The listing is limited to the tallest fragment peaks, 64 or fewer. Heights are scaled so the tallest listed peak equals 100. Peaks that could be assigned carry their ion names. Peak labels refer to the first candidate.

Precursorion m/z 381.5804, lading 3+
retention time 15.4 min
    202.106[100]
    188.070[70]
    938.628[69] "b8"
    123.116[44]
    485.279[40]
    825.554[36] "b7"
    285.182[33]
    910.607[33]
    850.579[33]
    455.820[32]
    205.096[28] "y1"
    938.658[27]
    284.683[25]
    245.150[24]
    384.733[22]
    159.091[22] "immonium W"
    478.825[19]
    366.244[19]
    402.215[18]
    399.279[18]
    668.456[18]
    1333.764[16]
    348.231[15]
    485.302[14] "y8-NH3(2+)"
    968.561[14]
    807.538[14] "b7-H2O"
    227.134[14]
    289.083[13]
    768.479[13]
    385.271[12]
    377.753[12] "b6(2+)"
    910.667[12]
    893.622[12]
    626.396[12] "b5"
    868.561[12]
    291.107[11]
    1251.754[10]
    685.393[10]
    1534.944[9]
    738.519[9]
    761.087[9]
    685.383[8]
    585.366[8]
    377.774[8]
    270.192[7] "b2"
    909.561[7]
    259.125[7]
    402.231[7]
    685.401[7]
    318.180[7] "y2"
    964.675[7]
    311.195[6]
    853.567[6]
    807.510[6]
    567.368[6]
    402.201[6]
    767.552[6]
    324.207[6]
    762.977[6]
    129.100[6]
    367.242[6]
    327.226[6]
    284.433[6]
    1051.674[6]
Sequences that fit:
  RLRLSKALW, probability 0.90
  RLSLKRALW, probability 0.05
PTMs: none
Chemical formula: C53H91N17O11
Calculated monoisotopic mass: 1141.7084 Da
Precursor error: +9.6 ppm
Intensity explained: 20%
Backbone bonds with an ion: 5 of 8
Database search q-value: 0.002
From protein: RAS protein activator like-3 (RASAL3, Q86YV0)
Organism: Homo sapiens
Observed mass: 1141.719 Da

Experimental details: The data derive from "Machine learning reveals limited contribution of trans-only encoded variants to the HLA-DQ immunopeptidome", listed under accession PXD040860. The biological source of the sample is Homo sapiens. Experimental condition: run type: fraction series; strain: IHW09063; material: HLA-homozygous B lymphoblastoid cells; medium: RPMI with 15% fetal bovine serum and sodium pyruvate; extract: HLA-DQ-bound peptides (SPVL3 antibody affinity eluate); fraction: RP-HPLC fraction 22. Take into account that no protease digestion was applied to these peptides. Data were collected on TripleTOF 5600.